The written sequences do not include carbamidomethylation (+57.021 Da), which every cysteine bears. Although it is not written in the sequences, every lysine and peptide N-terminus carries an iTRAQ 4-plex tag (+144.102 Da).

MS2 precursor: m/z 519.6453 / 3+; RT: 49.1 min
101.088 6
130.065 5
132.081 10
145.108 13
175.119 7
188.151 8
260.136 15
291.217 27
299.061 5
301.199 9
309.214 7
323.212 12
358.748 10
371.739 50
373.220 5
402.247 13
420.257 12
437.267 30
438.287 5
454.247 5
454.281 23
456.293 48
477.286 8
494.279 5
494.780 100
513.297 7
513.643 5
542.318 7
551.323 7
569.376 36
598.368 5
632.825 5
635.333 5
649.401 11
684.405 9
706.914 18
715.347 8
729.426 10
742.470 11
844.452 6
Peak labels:
tag ion 145.108
y1 175.119
b1 260.136
b3++ 323.212
b2 373.220
b5++ 437.267
y4 456.293
b6++ 494.780
parent-H2O+++ 513.643
b7-H2O++ 542.318
b7++ 551.323
y5 569.376
y10++ 649.401
y6 684.405
Putative IDs:
  DLKVEDIPLAR (99%)
PTMs: only the fixed ones; Calculated mass: 1555.9177 Da; Precursor mass error: -2.3 ppm; Intensity explained: 52%; Cleavages seen: 7 of 10; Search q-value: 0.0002; Protein match: Apolipoprotein B-100 (APOB, P04114); Species: Homo sapiens; Measured neutral mass: 1555.914 Da; Stretches of unproven order: V4-E5, P8-A10

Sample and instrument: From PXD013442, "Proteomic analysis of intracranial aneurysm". The sample derives from Homo sapiens. Experimental condition: material: brain vessel tissue; groups in itraq mix: control and three intracranial aneurysm subgroups (pooled). The enzyme used for digestion was trypsin. How were the spectra acquired? On LTQ Orbitrap, using HCD.